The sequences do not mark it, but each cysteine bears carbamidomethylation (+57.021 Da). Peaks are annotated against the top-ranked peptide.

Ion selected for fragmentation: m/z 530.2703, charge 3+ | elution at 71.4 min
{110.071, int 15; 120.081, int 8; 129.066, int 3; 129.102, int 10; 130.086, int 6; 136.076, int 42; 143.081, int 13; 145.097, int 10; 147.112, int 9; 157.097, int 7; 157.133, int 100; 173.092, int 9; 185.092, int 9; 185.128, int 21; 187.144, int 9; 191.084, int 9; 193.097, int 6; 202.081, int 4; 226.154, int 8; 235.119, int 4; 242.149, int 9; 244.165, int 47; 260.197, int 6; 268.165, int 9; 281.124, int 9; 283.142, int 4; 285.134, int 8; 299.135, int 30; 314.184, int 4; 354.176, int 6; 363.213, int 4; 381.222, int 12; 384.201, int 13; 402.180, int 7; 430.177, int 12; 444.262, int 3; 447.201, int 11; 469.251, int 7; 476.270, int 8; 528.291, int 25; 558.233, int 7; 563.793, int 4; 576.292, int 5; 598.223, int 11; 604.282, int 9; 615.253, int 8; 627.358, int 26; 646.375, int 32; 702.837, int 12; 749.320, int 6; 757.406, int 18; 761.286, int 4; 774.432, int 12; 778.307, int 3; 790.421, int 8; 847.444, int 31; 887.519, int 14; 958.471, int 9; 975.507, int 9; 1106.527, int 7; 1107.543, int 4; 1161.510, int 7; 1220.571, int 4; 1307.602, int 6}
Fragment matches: imm(H) = 110.071 | imm(F) = 120.081 | y(1)-H2O = 129.102 | y(1)-NH3 = 130.086 | imm(Y) = 136.076 | y(1) = 147.112 | int PS-CO = 157.097 | a(2) = 157.133 | int PS = 185.092 | b(2) = 185.128 | int SN = 202.081 | y(2)-H2O = 226.154 | int HP = 235.119 | y(2) = 244.165 | int PSN-H2O = 281.124 | int FH = 285.134 | int PSN = 299.135 | y(5)++ = 314.184 | y(3)-H2O = 363.213 | y(3) = 381.222 | int VFH = 384.201 | int PSNM = 430.177 | y(4) = 528.291 | int PSNMQ = 558.233 | int PSNMQG = 615.253 | y(5) = 627.358 | y(12)++ = 702.837 | y(6) = 790.421 | y(7) = 847.444 | y(8)-NH3 = 958.471 | y(8) = 975.507 | y(9) = 1106.527 | y(10) = 1220.571 | y(11) = 1307.602
Candidates:
* AIPSNMQGYVFHPK | very high, 99%
Modified residues: none
Bonds covered: 12 of 13
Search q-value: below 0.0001
Taxon: Bacillus atrophaeus
Precursor neutral mass: 1587.789 Da
Order not shown by the fragments: A1-I2
Likely co-fragmented peptide: ATLQGLSELK [z=2] - b(2) = 173.092 | y(2) = 260.197 | y(4) = 476.270 | y(6) = 646.375 | y(7) = 774.432 | y(8) = 887.519

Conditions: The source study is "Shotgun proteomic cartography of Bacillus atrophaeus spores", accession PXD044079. The sample was obtained from Bacillus atrophaeus ATCC 9372. Sample conditions: strain: ATCC 9372; material: spores; extract: SDS-PAGE single band, trypsin digest. Proteins were cut into peptides with trypsin. What were the spectra measured on? Q Exactive HF.